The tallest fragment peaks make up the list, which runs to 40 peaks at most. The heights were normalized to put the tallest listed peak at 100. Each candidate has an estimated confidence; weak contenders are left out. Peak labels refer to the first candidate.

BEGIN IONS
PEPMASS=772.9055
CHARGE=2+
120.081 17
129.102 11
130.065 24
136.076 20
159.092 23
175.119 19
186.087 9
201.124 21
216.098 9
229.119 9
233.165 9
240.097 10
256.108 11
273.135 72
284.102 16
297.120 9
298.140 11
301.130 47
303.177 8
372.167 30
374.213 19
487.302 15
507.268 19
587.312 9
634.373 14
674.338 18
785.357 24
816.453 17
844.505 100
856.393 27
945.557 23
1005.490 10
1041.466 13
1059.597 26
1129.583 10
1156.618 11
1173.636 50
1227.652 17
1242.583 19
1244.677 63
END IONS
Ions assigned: y1 +R (175.12), y2 +Q (303.18), y3 +A (374.21), y4 +L (487.30), y5 +F (634.37), y7 +PL (844.51), y8 +T (945.56), y9 +N (1059.60), y10 +N (1173.64), y11 +A (1244.68), b2 +NW (301.13), b3 +A (372.17), y10-NH3 (1156.62), y11-NH3 (1227.65), b2-NH3 (284.10), a2 (273.14), int AN (186.09), int NT (216.10), imm(F) (120.08), imm(W) (159.09)
What it could be:
1. NWANNTPLFLAQR, 99%
Modifications: none; Formula: C70H105N21O19; Theoretical neutral mass: 1543.7896 Da; Precursor mass error: +4.5 ppm; Share of listed intensity explained: 66%; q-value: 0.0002; Measured neutral mass: 1543.796 Da; Residues the ladder does not order: N1-W2, P7-L8

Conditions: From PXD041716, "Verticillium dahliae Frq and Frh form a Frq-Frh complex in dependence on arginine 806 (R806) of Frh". Species sampled: Verticillium dahliae JR2. Recorded for this sample: strain: JR2; material: mycelium; medium: simulated xylem medium; time: 2 days; extract: GFP pull-down eluate. Proteins were subjected to digestion with trypsin. Which instrument? Q Exactive HF. Fragment peaks have been charge-reduced to 1+ wherever their charge could be determined.